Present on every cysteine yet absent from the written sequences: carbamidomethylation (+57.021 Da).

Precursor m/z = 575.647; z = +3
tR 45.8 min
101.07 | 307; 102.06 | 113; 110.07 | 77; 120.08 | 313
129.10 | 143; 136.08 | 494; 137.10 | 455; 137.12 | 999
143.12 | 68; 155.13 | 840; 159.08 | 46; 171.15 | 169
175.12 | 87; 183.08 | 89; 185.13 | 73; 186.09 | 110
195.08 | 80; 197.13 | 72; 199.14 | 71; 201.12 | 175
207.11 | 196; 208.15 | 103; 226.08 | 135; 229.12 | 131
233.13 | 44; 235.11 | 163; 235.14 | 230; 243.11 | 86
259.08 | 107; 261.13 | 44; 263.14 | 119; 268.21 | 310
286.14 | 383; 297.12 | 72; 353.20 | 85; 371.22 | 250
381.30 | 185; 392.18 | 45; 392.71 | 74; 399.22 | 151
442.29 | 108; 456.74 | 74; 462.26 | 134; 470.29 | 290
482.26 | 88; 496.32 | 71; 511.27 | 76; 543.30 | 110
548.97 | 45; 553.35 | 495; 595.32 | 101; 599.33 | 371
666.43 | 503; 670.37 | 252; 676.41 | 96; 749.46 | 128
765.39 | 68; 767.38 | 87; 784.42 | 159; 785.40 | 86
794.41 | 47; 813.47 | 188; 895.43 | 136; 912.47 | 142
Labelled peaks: 155.13 (y1) | 268.21 (y2) | 381.30 (y3) | 496.32 (y4) | 553.35 (y5) | 666.43 (y6) | 813.47 (y7) | 208.15 (b2) | 470.29 (b4) | 599.33 (b5) | 670.37 (b6) | 784.42 (b7) | 392.71 (b7^2+) | 912.47 (b8) | 456.74 (b8^2+) | 137.12 (y1-18) | 462.26 (y8-18^2+) | 767.38 (b7-17) | 895.43 (b8-17) | 442.29 (a4) | 186.09 (internal-AN) | 201.12 (internal-VE-28) | 207.11 (internal-AY-28) | 229.12 (internal-VE) | 233.13 (internal-M[+15.9949]L-28) | 235.11 (internal-AY) | 235.14 (internal-YV-28) | 243.11 (internal-NQ) | 261.13 (internal-M[+15.9949]L) | 263.14 (internal-YV) | 286.14 (internal-LGD) | 392.18 (internal-YVE) | 399.22 (internal-LGDL) | 101.07 (Imm-Q) | 102.06 (Imm-E) | 136.08 (Imm-Y)
Match: K[+8.0142]AYVEANQM[+15.9949]LGDLIK[+8.0142]
Confidence: 99%
Formula: C63[13C]12H125N15[15N]4O24S | Monoisotopic mass: 1723.9150 Da

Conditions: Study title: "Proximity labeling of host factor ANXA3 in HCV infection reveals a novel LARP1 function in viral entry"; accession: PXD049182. Conditions of this sample: organism: Homo sapiens; hepatitis C virus; strain: Huh7.5; material: cell lysate streptavidin pull-down; extract: biotinylated proteins, streptavidin enrichment, in-gel trypsin digest. The digesting enzyme was trypsin. Tandem mass spectra were obtained on Q Exactive by means of HCD fragmentation.